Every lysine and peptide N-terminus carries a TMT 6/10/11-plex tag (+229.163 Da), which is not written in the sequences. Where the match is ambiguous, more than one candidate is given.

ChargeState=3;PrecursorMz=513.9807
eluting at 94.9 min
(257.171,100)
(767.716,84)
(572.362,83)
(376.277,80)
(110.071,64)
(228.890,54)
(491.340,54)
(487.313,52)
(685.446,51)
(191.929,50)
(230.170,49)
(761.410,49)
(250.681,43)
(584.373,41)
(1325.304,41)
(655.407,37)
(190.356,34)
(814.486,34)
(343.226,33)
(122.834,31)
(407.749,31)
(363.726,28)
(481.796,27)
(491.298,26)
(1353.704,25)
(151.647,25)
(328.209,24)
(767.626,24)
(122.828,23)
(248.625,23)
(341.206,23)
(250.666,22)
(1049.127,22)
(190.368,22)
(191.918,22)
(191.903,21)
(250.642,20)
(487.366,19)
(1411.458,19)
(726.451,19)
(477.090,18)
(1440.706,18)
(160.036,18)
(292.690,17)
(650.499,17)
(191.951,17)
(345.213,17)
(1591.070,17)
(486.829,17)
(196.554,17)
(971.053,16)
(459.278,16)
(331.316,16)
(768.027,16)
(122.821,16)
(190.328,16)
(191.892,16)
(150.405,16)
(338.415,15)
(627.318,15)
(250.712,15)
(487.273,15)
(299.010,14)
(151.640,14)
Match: AASLLEAAAHK
Match confidence: almost certain, 99%
Runners-up: none found
Modified residues: only the fixed ones
Chemical formula: C63[13C]8H120N16[15N]2O19
Explained intensity: 34%
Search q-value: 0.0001
Measured neutral mass: 1538.920 Da
Residues whose order the peaks leave open: A1-S3
Peak annotations: y1+ +K (376.277); y2++ +H (257.171); y3+ +A (584.373); y3++ (292.690); y4+ +A (655.407); y4++ (328.209); y5+ +A (726.451); y5++ (363.726); b3+ +AAS (459.278); b4+ +L (572.362); b5+ +L (685.446); b6+ +E (814.486); Imm-H (110.071); cleaved tag (230.170)

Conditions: In terms of species, the sample is from Lacticaseibacillus rhamnosus. Sample conditions: strain: BS-Pro-8 (KCTC 15876BP); material: bacterial vesicles (extracellular vesicles and cell-derived vesicles, pooled); method: TMT 6-plex, nano-LC C18, Orbitrap Exploris 480; tmt channels: extracellular vesicles and cell-derived vesicles. The peptides come from proteins digested with trypsin. The technique used to fragment the peptides was HCD.